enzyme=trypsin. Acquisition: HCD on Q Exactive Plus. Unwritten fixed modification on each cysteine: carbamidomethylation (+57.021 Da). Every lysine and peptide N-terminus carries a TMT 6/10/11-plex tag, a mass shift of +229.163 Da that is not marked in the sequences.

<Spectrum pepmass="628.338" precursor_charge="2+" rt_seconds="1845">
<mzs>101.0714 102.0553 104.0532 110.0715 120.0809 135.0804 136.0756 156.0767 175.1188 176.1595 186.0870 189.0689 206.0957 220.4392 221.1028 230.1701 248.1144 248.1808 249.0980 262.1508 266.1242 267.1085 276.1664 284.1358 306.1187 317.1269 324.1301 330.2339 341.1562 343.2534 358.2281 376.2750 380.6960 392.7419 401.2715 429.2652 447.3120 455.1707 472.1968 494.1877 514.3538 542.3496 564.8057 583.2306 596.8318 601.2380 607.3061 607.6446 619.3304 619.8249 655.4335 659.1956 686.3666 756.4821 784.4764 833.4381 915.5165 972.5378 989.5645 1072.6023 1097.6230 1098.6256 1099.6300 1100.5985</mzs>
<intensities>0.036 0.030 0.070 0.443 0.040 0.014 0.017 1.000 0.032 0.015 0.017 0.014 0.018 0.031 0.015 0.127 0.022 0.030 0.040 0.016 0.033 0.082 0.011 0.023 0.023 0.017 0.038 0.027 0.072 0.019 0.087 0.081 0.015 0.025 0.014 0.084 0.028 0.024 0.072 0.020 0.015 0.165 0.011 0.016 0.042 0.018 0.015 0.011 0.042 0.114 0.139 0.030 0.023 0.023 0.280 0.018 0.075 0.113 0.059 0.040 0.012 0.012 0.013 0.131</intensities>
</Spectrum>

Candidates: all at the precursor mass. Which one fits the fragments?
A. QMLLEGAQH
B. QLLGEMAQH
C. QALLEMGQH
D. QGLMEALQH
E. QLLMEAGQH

Option C: QALLEMGQH. Matched b and y ions by option: 5 for A, 5 for B, 13 for C, 5 for D and 7 for E.

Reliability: high, 99%
Identified fragments: {"156.08": "y1", "110.07": "H immonium", "784.48": "b5", "542.35": "b3", "655.43": "b4", "1100.60": "b8", "230.17": "tag ion", "619.82": "precursor-17^2", "972.54": "b7", "358.23": "b1", "429.27": "b2", "267.11": "y2-17", "915.52": "b6", "341.16": "y3", "472.20": "y4", "104.05": "M immonium", "619.33": "precursor-18^2", "1072.60": "a8", "324.13": "y3-17", "101.07": "Q immonium", "266.12": "y2-18", "102.06": "E immonium", "330.23": "a1", "455.17": "y4-17", "756.48": "a5", "284.14": "y2", "601.24": "y5", "186.09": "internal GQ", "317.13": "internal MGQ", "583.23": "y5-18", "514.35": "a3", "401.27": "a2", "189.07": "internal MG"}